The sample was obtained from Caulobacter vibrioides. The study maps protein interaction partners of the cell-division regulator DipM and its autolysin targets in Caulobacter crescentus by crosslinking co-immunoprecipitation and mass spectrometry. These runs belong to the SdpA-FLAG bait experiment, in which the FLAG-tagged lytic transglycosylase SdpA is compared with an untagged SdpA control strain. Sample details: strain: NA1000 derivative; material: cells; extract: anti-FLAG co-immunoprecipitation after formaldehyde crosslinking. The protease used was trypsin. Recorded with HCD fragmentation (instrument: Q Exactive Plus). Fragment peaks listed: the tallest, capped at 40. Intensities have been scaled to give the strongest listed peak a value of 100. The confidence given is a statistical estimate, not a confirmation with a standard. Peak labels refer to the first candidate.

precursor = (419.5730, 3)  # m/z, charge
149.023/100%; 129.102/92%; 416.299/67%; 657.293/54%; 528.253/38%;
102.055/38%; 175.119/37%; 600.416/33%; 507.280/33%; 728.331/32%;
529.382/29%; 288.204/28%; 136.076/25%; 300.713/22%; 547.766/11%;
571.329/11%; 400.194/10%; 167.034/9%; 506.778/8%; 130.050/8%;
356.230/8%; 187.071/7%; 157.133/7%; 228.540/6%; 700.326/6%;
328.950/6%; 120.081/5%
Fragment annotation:
175.119 y1 +R
288.204 y2 +I
416.299 y3 +K
529.382 y4 +L
600.416 y5 +A
300.713 y5^2
400.194 b4
528.253 b6 +AG
657.293 b7 +E
728.331 b8 +A
356.230 y6-18^2
506.778 y10-17^2
187.071 int. DA
102.055 E immonium
Candidate peptides:
* ARGDAGEALKIR (confident)
PTMs: none
Molecular formula: C52H93N19O17
Precursor error: -2.0 ppm
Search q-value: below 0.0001
Protein's organism: Caulobacter vibrioides
Measured neutral mass: 1255.697 Da
Order not fixed by the main ion series: A1-D4, A5-G6